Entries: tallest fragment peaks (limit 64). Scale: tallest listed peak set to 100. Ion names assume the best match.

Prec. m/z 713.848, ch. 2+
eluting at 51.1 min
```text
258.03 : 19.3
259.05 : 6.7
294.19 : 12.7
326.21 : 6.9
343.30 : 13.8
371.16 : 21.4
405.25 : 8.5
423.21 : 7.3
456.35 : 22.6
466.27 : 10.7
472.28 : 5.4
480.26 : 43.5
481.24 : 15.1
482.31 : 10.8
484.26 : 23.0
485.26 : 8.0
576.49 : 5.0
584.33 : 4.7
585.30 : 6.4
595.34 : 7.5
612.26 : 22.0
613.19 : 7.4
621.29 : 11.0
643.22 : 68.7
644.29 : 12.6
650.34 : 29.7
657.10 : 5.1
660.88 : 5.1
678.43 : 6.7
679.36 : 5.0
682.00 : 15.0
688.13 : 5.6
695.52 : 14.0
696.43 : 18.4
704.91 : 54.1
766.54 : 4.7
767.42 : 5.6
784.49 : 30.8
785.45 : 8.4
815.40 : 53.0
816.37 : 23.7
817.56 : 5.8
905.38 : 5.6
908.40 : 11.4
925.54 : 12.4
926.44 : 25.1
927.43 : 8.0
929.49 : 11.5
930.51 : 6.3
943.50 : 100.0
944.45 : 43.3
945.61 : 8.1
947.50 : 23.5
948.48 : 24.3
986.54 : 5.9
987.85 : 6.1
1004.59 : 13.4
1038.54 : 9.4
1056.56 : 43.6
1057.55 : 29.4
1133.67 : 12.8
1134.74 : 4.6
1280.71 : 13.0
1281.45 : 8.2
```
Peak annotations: y2 (294.19), y3 (423.21), y4 (480.26), y5 (643.22), y7 (815.40), y8 (943.50), y8^2 (472.28), y9 (1056.56), y10^2 (585.30), b3 (258.03), b4 (371.16), b5 (484.26), b8 (784.49), b9 (947.50), b10 (1004.59), b11 (1133.67), b12 (1280.71), y3-H2O (405.25), y8-NH3 (926.44), y9-H2O (1038.54), y10-H2O^2 (576.49), b5-H2O (466.27), b6-NH3 (595.34), b8-H2O (766.54), b8-NH3 (767.42), b9-H2O (929.49), b10-H2O (986.54), a4 (343.30), a5 (456.35), a6 (584.33), p-H2O^2 (704.91), y4 13C (481.24), b5 13C (485.26), y5 13C (644.29), b8 13C (785.45), y7 13C (816.37), y8-NH3 13C (927.43), y8 13C (944.45), y9 13C (1057.55), b11 13C (1134.74)
Peptide: GEALIQTAYGEM[+15.9949]K
Assignment confidence: 99%
PTMs: oxidation on M12
Chemical formula: C61H99N15O22S
Calculated mass: 1425.6810 Da
Intensity explained: 77%
Measured neutral mass: 1425.681 Da
Residues whose order the peaks leave open: G1-A3, T7-A8

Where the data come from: Biological source: Bacillus subtilis subsp. subtilis str. 168. Sample conditions: strain: 168; material: affinity pull-down eluate; extract: SDS-PAGE gel band, in-gel trypsin digest. The digesting enzyme was trypsin. Ions fragmented via CID. MS2 resolution: low (0.5 m/z tolerance).